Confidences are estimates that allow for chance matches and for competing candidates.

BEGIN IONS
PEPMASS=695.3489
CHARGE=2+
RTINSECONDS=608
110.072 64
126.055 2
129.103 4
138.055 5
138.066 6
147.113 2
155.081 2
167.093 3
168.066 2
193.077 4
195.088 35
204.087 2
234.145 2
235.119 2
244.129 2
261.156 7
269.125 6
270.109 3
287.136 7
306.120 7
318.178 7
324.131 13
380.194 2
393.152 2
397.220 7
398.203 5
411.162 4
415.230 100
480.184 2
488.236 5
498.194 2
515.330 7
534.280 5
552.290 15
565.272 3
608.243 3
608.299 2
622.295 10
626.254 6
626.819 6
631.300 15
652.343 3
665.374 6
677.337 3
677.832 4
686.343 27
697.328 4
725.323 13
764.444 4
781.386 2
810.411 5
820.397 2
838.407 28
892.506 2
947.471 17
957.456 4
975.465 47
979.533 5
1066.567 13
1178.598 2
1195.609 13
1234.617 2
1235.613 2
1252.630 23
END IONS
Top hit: HGESSQVLHPGNK
Reliability: firm, 99%
Close rivals: nothing close
Chemical formula: C58H92N20O20 | Share of listed intensity explained: 87% | Bonds covered: 12 of 12 | Source protein: Alpha-1B-glycoprotein (A1BG, P04217) | Position in protein: 215-227 | Observed mass: 1388.683 Da | Order taken from the database: none
Annotation: imm(H) = 110.072 | y1-H2O = 129.103 | y1 = 147.113 | internal PG = 155.081 | a2 = 167.093 | b2 = 195.088 | internal HP = 235.119 | y2-NH3 = 244.129 | y2 = 261.156 | internal PGN = 269.125 | b3-H2O = 306.120 | y3 = 318.178 | b3 = 324.131 | b4-H2O = 393.152 | y4-H2O = 397.220 | y4-NH3 = 398.203 | b4 = 411.162 | y4 = 415.230 | b5-H2O = 480.184 | b9++ = 488.236 | b5 = 498.194 | y5 = 552.290 | b11++ = 565.272 | b6-H2O = 608.243 | b12++ = 622.295 | b6 = 626.254 | y12++ = 626.819 | y6 = 665.374 | precursor-H2O++ = 686.343 | a7 = 697.328 | b7 = 725.323 | y7 = 764.444 | a8 = 810.411 | b8-H2O = 820.397 | b8 = 838.407 | y8 = 892.506 | a9 = 947.471 | b9-H2O = 957.456 | b9 = 975.465 | y9 = 979.533 | y10 = 1066.567 | y11 = 1195.609 | y12-H2O = 1234.617 | y12-NH3 = 1235.613 | y12 = 1252.630

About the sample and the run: Sampled organism(s): Homo sapiens. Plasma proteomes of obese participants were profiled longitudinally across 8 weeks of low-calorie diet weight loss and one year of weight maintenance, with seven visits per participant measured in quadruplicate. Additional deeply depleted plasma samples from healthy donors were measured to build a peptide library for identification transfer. Recorded for this sample: material: blood plasma. Fragmentation by HCD.